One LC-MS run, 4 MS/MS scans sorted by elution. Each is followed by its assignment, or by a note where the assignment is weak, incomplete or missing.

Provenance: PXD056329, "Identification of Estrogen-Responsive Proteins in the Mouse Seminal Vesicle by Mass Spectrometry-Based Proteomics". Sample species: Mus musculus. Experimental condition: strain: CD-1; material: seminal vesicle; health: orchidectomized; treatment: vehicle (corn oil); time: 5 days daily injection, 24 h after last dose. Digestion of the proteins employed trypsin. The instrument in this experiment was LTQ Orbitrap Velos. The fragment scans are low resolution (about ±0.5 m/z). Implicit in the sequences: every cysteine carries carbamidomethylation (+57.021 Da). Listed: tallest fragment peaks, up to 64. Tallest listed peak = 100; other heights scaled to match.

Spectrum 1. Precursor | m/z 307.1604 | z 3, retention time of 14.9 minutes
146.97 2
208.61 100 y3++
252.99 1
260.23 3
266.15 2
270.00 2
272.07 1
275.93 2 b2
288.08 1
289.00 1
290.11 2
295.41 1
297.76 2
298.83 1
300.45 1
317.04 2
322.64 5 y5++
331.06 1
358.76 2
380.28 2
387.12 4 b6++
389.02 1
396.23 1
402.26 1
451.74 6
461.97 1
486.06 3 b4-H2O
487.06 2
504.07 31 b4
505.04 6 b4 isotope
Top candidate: CDIDIRK
Estimated confidence: 0.90
Calculated monoisotopic mass: 918.4593 Da | Cleavages seen: 3 of 6 | Precursor neutral mass: 918.459 Da

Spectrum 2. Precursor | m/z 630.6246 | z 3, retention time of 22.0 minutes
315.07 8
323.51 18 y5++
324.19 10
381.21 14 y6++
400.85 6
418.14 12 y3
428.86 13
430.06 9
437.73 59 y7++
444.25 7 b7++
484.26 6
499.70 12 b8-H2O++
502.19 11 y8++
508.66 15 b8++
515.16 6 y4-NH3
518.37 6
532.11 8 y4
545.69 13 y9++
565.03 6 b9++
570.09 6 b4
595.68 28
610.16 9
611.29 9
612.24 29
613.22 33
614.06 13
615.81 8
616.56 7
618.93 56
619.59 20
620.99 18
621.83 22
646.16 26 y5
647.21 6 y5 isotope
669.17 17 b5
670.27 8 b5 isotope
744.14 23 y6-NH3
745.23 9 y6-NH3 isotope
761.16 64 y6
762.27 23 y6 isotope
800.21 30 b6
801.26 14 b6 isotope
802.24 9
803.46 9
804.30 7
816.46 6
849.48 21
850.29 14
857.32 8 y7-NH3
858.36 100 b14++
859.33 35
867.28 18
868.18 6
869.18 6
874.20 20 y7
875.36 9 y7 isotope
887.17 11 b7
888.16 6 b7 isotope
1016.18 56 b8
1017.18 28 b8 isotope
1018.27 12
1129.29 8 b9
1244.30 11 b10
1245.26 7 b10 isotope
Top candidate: M(+15.99)REHVMSEIDNNKDR
Estimated confidence: 0.85
Next best: MREHVM(+15.99)SEIDNNKDR [0.10]
These differ only in where the modification sits.
Calculated monoisotopic mass: 1888.8520 Da | Cleavages seen: 10 of 14 | Taxon: Mus musculus | Precursor neutral mass: 1888.852 Da

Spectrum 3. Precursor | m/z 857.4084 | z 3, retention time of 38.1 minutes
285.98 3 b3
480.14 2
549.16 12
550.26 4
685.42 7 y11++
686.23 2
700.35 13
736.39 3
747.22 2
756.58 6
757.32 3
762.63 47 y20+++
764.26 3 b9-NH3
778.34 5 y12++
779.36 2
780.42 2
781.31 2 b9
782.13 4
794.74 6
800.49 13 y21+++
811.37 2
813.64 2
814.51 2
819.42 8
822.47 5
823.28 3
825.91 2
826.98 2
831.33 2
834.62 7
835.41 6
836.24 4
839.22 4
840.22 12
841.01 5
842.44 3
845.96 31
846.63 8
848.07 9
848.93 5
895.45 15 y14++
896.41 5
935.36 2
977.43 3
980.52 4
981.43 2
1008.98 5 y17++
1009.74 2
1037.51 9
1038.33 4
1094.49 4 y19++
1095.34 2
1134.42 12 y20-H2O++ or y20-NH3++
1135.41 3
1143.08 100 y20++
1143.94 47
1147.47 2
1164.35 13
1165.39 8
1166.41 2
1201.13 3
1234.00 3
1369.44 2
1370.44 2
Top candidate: NGNPNGGGLPHWPEYDQKEGYLK
Estimated confidence: 0.99
Calculated monoisotopic mass: 2569.1986 Da | Cleavages seen: 7 of 22 | Taxon: Mus musculus | Precursor neutral mass: 2569.203 Da

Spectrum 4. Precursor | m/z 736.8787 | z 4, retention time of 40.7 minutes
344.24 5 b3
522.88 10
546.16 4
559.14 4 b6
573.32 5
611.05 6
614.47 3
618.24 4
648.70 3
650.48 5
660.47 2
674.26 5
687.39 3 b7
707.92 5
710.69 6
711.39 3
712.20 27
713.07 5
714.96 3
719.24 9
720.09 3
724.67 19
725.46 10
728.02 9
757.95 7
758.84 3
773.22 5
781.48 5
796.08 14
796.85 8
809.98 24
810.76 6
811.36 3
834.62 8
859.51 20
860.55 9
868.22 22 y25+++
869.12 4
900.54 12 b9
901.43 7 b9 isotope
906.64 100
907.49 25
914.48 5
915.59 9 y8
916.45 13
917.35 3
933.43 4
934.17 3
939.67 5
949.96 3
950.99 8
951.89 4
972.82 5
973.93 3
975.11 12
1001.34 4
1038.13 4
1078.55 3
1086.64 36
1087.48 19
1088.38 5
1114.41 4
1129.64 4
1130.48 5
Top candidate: DEVSGAQVNSSLMPQDAVNSNLRKSGLK
Estimated confidence: 0.50
Precursor neutral mass: 2943.486 Da